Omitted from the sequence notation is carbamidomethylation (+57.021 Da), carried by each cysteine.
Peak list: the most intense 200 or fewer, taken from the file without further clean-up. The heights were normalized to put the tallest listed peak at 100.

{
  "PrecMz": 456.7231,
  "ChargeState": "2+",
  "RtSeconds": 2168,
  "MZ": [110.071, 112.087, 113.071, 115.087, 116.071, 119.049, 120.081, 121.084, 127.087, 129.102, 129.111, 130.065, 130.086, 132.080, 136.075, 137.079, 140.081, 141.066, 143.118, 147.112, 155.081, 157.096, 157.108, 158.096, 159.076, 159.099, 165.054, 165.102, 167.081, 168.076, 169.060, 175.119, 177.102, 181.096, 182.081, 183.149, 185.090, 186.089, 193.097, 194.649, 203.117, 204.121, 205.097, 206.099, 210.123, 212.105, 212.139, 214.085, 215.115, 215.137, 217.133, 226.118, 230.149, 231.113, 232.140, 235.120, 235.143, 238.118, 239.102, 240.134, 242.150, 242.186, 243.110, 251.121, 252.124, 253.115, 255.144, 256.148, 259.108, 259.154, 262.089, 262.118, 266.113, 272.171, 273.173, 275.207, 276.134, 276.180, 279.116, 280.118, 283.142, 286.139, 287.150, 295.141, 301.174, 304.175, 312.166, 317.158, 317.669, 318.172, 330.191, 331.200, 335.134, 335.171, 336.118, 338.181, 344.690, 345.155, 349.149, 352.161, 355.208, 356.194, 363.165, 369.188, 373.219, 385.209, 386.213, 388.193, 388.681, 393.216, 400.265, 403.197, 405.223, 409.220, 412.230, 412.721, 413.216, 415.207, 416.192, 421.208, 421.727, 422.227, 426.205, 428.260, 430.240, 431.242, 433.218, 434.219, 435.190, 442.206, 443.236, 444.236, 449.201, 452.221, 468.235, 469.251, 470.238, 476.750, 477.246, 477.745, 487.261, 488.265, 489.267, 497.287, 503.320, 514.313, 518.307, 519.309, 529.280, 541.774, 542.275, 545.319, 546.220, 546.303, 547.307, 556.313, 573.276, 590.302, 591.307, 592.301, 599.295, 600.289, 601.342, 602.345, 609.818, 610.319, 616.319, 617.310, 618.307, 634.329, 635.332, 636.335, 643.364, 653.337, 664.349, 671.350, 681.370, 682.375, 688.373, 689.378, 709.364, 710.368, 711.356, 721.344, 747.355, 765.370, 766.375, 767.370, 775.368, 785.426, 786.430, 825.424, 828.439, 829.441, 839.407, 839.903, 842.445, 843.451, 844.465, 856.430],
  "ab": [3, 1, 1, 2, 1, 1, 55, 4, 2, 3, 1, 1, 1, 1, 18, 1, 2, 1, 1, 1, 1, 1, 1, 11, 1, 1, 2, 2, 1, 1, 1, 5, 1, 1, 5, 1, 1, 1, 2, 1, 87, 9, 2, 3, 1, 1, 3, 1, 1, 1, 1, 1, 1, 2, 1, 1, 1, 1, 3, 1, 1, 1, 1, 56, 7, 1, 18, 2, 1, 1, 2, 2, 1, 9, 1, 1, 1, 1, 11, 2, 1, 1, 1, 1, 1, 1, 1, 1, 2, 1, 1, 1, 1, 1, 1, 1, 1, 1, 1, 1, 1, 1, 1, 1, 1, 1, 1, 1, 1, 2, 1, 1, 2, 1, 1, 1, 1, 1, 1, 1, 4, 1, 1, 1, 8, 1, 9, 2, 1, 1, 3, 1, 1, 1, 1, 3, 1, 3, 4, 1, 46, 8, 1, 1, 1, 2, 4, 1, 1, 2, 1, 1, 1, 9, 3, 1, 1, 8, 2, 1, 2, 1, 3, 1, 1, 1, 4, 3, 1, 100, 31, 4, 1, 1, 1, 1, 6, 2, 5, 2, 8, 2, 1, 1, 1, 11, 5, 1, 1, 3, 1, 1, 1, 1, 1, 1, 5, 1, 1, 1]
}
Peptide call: FMFGGTPR, probability 0.99
PTMs: none
Molecular formula: C42H61N11O10S
Theoretical neutral mass: 911.4324 Da
Mass error: -0.8 ppm
Source protein: DnaJ homolog subfamily B member 11 (DNAJB11, Q9UBS4)
Residues: 115-122
Observed mass: 911.432 Da
Order not shown by the fragments: none
Marked peaks: 175.119: y1; 272.171: y2; 373.219: y3; 430.240: y4; 487.261: y5; 634.329: y6; 317.669: y6²⁺; 765.370: y7; 279.116: b2; 157.108: y1-H2O; 255.144: y2-NH3; 355.208: y3-H2O; 356.194: y3-NH3; 412.230: y4-H2O; 413.216: y4-NH3; 469.251: y5-H2O; 470.238: y5-NH3; 616.319: y6-H2O; 747.355: y7-H2O; 251.121: a2; 141.066: int. GT-H2O; 159.076: int. GT; 177.102: int. FG-CO; 205.097: int. FG; 262.118: int. FGG; 363.165: int. FGGT; 112.087: Imm-R-NH3; 120.081: Imm-F; 121.084: Imm-F 13C; 252.124: a2 13C; 256.148: y2-NH3 13C; 273.173: y2 13C; 280.118: b2 13C; 318.172: y6²⁺ 13C; 431.242: y4 13C; 488.265: y5 13C; 489.267: y5 13C2; 635.332: y6 13C; 636.335: y6 13C2; 766.375: y7 13C

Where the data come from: The analysed material came from Homo sapiens. Precursor fragmentation: HCD.